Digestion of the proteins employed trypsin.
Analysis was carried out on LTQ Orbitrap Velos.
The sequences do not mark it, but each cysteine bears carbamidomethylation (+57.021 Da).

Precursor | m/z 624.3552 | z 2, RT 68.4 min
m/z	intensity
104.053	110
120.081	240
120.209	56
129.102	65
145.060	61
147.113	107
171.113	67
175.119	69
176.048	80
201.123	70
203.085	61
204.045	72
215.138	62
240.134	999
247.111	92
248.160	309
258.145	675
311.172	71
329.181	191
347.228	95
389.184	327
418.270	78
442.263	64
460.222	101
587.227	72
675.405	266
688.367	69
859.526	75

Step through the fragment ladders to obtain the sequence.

The precursor sits at m/z 624.3552 with charge 2+, so the neutral mass is 1246.696 Da.

For the y series, read from the C-terminus and start from water plus a proton (19.018):
y1 147.113: +128.095 = K
y2 248.160: +101.047 = T
y3 347.228: +99.068 = V
y4 418.270: +71.042 = A
y(n) 675.405: +257.135 = a mass that would fit A + W, or E + K, or R + T
y(n) 859.526: +184.121 = a mass that would fit A + L/I
Spacing between the final y ion and MH+: 388.18 = an open gap

b series, read from the N-terminus, beginning at a proton (1.007):
b(n) 145.060: +144.053 = a mass that would fit G + S
b(n) 258.145: +113.085 = L/I
b(n) 389.184: +131.039 = M
b(n) 460.222: +71.038 = A

From b 460.222, y 675.405 and the neutral mass: 113.08 = L/I

That gives <gap 144.053>LMAL<gap 257.135>AVTK; these steps do not settle the rest. L stands for leucine or isoleucine, which have the same mass.

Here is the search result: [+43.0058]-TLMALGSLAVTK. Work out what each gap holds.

- [+43.0058]-T: calculated 144.053, observed 144.053
- GSL: calculated 257.138, observed 257.135
Its calculated mass is 1246.696 Da, and the precursor gives 1246.696.

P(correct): 90%
Assigned peaks:
104.053	imm. M
129.102	y1-H2O+
145.060	b1+
147.113	y1+
171.113	int. LG
201.123	int. SL
203.085	int. MA
240.134	b2-H2O+
248.160	y2+
258.145	b2+
329.181	int. ALGS
347.228	y3+
389.184	b3+
418.270	y4+
460.222	b4+
675.405	y7+
859.526	y9+